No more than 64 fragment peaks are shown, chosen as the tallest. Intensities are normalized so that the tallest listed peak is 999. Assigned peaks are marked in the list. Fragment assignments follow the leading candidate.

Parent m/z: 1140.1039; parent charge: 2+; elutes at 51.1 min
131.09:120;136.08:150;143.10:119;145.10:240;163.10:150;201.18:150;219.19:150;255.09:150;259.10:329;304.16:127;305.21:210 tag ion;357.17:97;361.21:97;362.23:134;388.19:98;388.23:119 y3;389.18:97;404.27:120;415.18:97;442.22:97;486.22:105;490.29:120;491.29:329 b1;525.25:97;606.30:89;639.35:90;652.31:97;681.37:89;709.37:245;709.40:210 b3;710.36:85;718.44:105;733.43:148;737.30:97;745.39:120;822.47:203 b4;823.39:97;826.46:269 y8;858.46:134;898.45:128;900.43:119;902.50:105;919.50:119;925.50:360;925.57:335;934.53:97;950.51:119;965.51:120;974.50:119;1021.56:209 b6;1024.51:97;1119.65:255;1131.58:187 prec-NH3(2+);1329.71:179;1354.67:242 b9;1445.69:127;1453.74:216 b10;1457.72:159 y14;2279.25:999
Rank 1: [+304.2054]-WFALQAMSDVPGNVANVR, probability 0.90
Modified residues: an iTRAQ 8-plex tag on the N-terminus
Matched intensity: 24%
Backbone bonds with an ion: 7 of 17
From protein: Puromycin-sensitive aminopeptidase (Ahy_A03g012627, A0A445DU18)
Neutral mass: 2278.193 Da
Order taken from the database: F2-A3, Q5-A6, M7-D9, P11-A15, N16-R18

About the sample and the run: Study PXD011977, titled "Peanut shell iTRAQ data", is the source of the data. Sample species: Arachis hypogaea. Recorded for this sample: run type: fraction series; material: shell; extract: high-pH reversed-phase peptide fraction; itraq channels: mixed treatment conditions. Digestion enzyme: trypsin. The instrument used was TripleTOF 5600.